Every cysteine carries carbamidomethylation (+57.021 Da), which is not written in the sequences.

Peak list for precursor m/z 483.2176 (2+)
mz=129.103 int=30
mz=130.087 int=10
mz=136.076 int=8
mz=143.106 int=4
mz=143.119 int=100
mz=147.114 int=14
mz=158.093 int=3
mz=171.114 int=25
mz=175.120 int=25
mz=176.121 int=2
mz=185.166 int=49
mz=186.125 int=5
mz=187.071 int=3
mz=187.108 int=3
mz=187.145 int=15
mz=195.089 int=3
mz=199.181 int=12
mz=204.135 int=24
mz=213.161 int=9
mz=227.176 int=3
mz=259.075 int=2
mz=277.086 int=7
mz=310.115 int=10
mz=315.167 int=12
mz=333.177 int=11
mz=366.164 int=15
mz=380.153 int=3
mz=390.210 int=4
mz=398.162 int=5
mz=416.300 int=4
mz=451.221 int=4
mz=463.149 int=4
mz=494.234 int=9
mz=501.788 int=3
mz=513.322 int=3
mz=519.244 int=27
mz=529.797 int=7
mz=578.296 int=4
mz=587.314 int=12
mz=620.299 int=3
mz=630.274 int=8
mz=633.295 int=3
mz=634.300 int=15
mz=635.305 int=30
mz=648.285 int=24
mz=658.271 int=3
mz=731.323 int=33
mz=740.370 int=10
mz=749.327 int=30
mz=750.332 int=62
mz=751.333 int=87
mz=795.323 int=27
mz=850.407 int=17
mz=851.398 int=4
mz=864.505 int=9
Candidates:
- GLM(ox)EGEEGK - near certain, 99%
Chemical formula: C38H64N10O17S
Theoretical neutral mass: 964.4172 Da
Explained intensity: 44%
Cleavages seen: 6 of 8
Fragment assignments:
  129.103 y1-H2O
  130.087 y1-NH3
  143.119 a2
  147.114 y1
  171.114 b2
  186.125 y2-H2O
  187.108 y2-NH3
  204.135 y2
  315.167 y3-H2O
  333.177 y3
  366.164 y7-CH4SO^2
  398.162 y7^2
  451.221 precursor-CH4SO^2
  463.149 internal M(ox)EGE
  519.244 y5
  630.274 y6-H2O
  648.285 y6
  731.323 y7-CH4SO
  795.323 y7

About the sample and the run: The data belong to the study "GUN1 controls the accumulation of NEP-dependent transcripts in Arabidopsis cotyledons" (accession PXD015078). The sample derives from Arabidopsis thaliana. Conditions of this sample: strain: Col-0; genotype: wild type; material: seedlings (cotyledons); treatment: lincomycin; time: 6 days after sowing; extract: soluble protein fraction. The enzyme used for digestion was trypsin. The data come from Q Exactive.